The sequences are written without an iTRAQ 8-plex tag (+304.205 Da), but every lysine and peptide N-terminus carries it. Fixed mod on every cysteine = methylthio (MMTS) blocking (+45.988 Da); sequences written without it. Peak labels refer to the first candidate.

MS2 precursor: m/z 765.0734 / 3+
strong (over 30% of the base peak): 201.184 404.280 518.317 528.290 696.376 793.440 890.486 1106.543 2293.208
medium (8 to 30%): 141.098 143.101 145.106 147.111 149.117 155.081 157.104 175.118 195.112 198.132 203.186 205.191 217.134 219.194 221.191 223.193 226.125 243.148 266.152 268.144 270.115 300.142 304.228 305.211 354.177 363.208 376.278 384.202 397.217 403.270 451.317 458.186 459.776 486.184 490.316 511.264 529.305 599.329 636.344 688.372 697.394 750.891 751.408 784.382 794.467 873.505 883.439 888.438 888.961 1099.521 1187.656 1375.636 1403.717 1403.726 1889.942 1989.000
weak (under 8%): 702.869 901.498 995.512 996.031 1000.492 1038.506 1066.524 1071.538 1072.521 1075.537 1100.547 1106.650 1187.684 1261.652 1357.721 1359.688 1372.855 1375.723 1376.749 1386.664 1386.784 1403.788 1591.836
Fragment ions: y(1) (175.118), y(5) (528.290), y(6) (599.329), y(7) (696.376), y(8) (793.440), y(8)^2 (397.217), y(9) (890.486), y(11) (1106.543), y(14) (1375.636), y(17)^2 (888.438), y(18) (1889.942), b(1) (404.280), b(2) (518.317), b(5)^2 (459.776), b(8) (1187.656), b(10) (1403.726), b(11)^2 (750.891), b(17)^2 (996.031), y(5)-17 (511.264), a(10) (1375.723), precursor (2293.208), int. PGAQ (354.177), int. PGDSE (486.184), whole tag (305.211)
Peptide candidates: {"VNPFRPGDSEPPPAPGAQR": 0.99}
Modifications: only the fixed ones | Chemical formula: C94[13C]7H157N30[15N]O30 | Calculated monoisotopic mass: 2292.1918 Da | Intensity explained: 49% | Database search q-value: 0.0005 | Source protein: Zyxin (ZYX, Q15942) | Protein positions: 36-54 | Neutral mass: 2292.198 Da | Order taken from the database: P3-R5, P6-D8, S9-E10, P15-A17

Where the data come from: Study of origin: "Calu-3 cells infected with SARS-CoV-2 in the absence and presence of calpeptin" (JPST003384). The sample was obtained from Homo sapiens. Sample conditions: strain: Calu-3; material: cells. Digestion was done with trypsin. Data were collected on TripleTOF 5600.